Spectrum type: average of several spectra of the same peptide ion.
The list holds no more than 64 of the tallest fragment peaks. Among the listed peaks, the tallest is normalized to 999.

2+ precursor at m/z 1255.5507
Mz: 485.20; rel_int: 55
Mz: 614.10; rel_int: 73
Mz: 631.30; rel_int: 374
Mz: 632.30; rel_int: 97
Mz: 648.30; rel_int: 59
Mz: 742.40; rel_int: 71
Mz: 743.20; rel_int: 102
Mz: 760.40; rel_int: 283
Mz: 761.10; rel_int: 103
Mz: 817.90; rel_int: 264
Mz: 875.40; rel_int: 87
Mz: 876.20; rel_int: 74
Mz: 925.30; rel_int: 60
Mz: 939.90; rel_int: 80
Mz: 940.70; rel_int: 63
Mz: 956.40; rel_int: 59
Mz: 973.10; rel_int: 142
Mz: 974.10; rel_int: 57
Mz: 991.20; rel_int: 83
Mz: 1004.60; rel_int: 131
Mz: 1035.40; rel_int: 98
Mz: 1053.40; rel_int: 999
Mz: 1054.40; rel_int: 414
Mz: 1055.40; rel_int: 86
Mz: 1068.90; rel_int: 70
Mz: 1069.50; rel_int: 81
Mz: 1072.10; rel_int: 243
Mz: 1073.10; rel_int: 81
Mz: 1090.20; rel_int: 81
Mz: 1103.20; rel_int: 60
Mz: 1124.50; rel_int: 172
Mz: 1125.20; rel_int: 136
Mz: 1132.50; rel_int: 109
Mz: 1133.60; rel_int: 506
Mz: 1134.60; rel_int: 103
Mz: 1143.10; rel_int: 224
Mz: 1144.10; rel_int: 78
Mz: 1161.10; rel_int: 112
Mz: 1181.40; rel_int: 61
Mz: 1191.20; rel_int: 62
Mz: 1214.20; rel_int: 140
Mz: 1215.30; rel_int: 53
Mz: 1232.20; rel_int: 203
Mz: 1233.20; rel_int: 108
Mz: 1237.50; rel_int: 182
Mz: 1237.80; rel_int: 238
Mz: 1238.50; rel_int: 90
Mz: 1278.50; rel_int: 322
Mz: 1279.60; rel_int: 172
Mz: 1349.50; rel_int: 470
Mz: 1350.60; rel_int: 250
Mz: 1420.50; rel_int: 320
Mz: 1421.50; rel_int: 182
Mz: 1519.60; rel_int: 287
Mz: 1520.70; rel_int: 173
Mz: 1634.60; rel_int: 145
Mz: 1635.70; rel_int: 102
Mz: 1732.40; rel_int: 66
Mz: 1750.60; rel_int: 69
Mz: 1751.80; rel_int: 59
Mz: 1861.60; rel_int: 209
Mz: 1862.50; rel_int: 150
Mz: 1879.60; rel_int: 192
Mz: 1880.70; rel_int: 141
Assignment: EDEEEEDDVAAPKPPVEPEEEK
Probability correct: 99%
Calculated monoisotopic mass: 2509.0868 Da
Protein match: Cytoplasmic dynein 1 intermediate chain 2 (Dync1i2, Q62871)
Location: 170-191
Order not shown by the fragments: E1-D2, P15-V16, P18-K22
Fragment assignments:
Mz: 485.20; rel_int: 55; label: n/a
Mz: 614.10; rel_int: 73; label: n/a
Mz: 631.30; rel_int: 374; label: y5+
Mz: 632.30; rel_int: 97; label: y5+ 13C
Mz: 648.30; rel_int: 59; label: n/a
Mz: 742.40; rel_int: 71; label: n/a
Mz: 743.20; rel_int: 102; label: y6-NH3+ or b6-H2O+
Mz: 760.40; rel_int: 283; label: y14++
Mz: 761.10; rel_int: 103; label: b6+
Mz: 817.90; rel_int: 264; label: y15++
Mz: 875.40; rel_int: 87; label: y16++
Mz: 876.20; rel_int: 74; label: n/a
Mz: 925.30; rel_int: 60; label: n/a
Mz: 939.90; rel_int: 80; label: y17++
Mz: 940.70; rel_int: 63; label: n/a
Mz: 956.40; rel_int: 59; label: y8+
Mz: 973.10; rel_int: 142; label: b8-H2O+
Mz: 974.10; rel_int: 57; label: n/a
Mz: 991.20; rel_int: 83; label: b8+
Mz: 1004.60; rel_int: 131; label: y18++
Mz: 1035.40; rel_int: 98; label: y9-H2O+
Mz: 1053.40; rel_int: 999; label: y9+
Mz: 1054.40; rel_int: 414; label: y9+ 13C
Mz: 1055.40; rel_int: 86; label: n/a
Mz: 1068.90; rel_int: 70; label: y19++
Mz: 1069.50; rel_int: 81; label: n/a
Mz: 1072.10; rel_int: 243; label: b9-H2O+
Mz: 1073.10; rel_int: 81; label: b9-H2O+ 13C
Mz: 1090.20; rel_int: 81; label: b9+
Mz: 1103.20; rel_int: 60; label: n/a
Mz: 1124.50; rel_int: 172; label: y20-H2O++
Mz: 1125.20; rel_int: 136; label: n/a
Mz: 1132.50; rel_int: 109; label: n/a
Mz: 1133.60; rel_int: 506; label: y20++
Mz: 1134.60; rel_int: 103; label: n/a
Mz: 1143.10; rel_int: 224; label: b10-H2O+
Mz: 1144.10; rel_int: 78; label: b10-H2O+ 13C
Mz: 1161.10; rel_int: 112; label: b10+
Mz: 1181.40; rel_int: 61; label: y10+
Mz: 1191.20; rel_int: 62; label: n/a
Mz: 1214.20; rel_int: 140; label: b11-H2O+
Mz: 1215.30; rel_int: 53; label: b11-H2O+ 13C
Mz: 1232.20; rel_int: 203; label: b11+
Mz: 1233.20; rel_int: 108; label: b11+ 13C
Mz: 1237.50; rel_int: 182; label: n/a
Mz: 1237.80; rel_int: 238; label: n/a
Mz: 1238.50; rel_int: 90; label: n/a
Mz: 1278.50; rel_int: 322; label: y11+
Mz: 1279.60; rel_int: 172; label: y11+ 13C
Mz: 1349.50; rel_int: 470; label: y12+
Mz: 1350.60; rel_int: 250; label: y12+ 13C
Mz: 1420.50; rel_int: 320; label: y13+
Mz: 1421.50; rel_int: 182; label: y13+ 13C
Mz: 1519.60; rel_int: 287; label: y14+
Mz: 1520.70; rel_int: 173; label: y14+ 13C
Mz: 1634.60; rel_int: 145; label: y15+
Mz: 1635.70; rel_int: 102; label: y15+ 13C
Mz: 1732.40; rel_int: 66; label: n/a
Mz: 1750.60; rel_int: 69; label: b16+
Mz: 1751.80; rel_int: 59; label: n/a
Mz: 1861.60; rel_int: 209; label: b17-H2O+
Mz: 1862.50; rel_int: 150; label: b17-H2O+ 13C
Mz: 1879.60; rel_int: 192; label: b17+
Mz: 1880.70; rel_int: 141; label: b17+ 13C

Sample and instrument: Species sampled: Rattus norvegicus. The spectra were recorded with CID fragmentation. Fragment masses are of low resolution, good to about 0.5 m/z.